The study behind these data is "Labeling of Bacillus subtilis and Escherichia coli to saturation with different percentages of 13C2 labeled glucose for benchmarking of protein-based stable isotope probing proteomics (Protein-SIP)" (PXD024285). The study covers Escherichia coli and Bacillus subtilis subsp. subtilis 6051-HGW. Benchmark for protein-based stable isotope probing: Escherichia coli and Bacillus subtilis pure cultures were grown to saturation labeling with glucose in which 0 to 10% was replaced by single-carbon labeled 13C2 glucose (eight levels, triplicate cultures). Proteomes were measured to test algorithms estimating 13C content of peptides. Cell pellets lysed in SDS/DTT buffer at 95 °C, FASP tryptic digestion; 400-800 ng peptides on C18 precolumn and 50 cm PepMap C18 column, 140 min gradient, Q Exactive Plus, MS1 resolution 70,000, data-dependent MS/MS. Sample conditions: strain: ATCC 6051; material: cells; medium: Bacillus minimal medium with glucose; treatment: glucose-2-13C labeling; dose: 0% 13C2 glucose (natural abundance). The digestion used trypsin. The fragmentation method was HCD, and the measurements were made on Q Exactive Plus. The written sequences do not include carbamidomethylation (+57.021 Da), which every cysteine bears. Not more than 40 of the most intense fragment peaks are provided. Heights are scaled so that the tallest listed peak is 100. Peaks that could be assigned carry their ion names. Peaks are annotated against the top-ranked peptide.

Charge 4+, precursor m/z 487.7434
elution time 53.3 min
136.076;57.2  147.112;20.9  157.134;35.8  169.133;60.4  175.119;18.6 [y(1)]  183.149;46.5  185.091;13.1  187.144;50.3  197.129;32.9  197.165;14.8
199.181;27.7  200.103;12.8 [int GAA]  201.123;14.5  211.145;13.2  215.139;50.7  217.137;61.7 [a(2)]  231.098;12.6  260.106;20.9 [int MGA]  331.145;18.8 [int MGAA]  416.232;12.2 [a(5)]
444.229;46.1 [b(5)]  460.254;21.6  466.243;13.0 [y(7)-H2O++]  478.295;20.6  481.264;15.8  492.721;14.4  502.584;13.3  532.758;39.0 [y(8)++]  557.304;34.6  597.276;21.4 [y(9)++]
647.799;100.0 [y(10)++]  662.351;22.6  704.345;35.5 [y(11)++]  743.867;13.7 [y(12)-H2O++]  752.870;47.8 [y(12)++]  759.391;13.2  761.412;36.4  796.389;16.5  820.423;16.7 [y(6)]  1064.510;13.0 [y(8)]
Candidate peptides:
1) IMGAAPITEDEEKEMKR (probable, 90%)
Mods: none
Elemental formula: C81H138N22O29S2
Precursor mass error: +0.2 ppm
Bond coverage: 7 of 16
From protein: Chorismate synthase (aroC, P31104)
Location: 87-103